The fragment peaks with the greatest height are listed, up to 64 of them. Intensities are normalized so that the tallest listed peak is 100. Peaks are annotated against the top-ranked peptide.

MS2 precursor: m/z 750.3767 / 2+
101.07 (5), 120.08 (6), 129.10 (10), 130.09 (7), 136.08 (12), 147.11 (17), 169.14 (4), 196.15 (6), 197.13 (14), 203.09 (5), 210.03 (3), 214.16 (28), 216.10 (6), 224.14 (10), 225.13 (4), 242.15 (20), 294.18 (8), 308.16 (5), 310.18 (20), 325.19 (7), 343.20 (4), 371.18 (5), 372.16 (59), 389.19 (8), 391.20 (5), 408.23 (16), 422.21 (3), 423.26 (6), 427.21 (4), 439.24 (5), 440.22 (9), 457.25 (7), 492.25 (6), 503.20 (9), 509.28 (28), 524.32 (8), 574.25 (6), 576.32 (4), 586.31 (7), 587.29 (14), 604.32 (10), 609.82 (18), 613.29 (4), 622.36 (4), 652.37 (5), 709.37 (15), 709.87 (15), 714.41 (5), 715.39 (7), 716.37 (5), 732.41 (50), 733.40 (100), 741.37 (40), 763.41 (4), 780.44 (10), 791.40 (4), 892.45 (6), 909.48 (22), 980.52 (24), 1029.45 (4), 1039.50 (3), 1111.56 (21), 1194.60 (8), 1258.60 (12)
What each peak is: 372.16 is b3-NH3; 741.37 is p-H2O^2; 214.16 is a2; 980.52 is y8; 909.48 is y7; 1111.56 is y9; 310.18 is y2; 242.15 is b2; 147.11 is y1; 1258.60 is y10; 136.08 is imm. Y; 129.10 is y1-H2O; 224.14 is b2-H2O; 780.44 is y6; 503.20 is b4-NH3; 524.32 is y4; 1194.60 is y10-CH4SO; 389.19 is b3; 130.09 is y1-NH3; 325.19 is b3-CH4SO; 423.26 is y3; 892.45 is y7-NH3; 101.07 is a1; 652.37 is y5; 371.18 is b3-H2O; 203.09 is internal-MA; 763.41 is y6-NH3; 343.20 is internal-QTL; 225.13 is b2-NH3
Top hit: QLM[Oxidation]MAEQQTLYK
Estimated probability: 99%
PTMs: oxidation on M3
Elemental formula: C64H106N16O21S2
Theoretical neutral mass: 1498.7160 Da
Intensity explained: 49%
Species: Leuconostoc gasicomitatum
Residues the ladder does not order: Q1-L2

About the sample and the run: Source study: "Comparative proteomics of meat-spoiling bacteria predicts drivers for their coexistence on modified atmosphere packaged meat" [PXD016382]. Cleavage enzyme: trypsin. How were the spectra acquired? On Q Exactive HF-X, using HCD.